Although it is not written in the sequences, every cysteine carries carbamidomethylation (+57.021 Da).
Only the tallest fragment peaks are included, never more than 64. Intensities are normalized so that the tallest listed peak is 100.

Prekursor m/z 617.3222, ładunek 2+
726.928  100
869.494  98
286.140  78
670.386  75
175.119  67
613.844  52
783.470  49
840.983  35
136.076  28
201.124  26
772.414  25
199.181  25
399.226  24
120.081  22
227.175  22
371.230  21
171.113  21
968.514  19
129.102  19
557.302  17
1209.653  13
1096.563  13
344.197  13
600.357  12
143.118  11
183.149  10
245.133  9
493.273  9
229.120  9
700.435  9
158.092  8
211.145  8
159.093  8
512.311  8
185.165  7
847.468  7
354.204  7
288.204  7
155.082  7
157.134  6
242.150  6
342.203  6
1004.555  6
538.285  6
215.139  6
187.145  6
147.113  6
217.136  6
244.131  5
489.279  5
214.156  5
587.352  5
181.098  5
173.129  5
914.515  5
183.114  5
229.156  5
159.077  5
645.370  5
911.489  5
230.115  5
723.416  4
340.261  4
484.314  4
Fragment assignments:
m/z 175.119: y1
m/z 783.470: y7-CH4SO
m/z 700.435: y6
m/z 158.092: y1-NH3
m/z 847.468: y7
m/z 288.204: y2
m/z 538.285: y9++
m/z 587.352: y5
m/z 914.515: y8-CH4SO
m/z 159.077: b2
Ranking:
1. TGPMM[+15.9949]LDALIR, 85%
Mods: oxidation on M5; Matched intensity: 15%; Bond coverage: 6 of 10; Measured neutral mass: 1232.630 Da
Probably co-isolated: IGDILILQGRPCQVIR [z=3] - b2 171.113, b3 286.140, b4 399.226, b5 512.311, y6 772.414

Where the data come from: The origin of the sample is Sporothrix sp. Digestion protease: trypsin. For these measurements the instrument was Orbitrap Exploris 480 and fragmentation was done by HCD.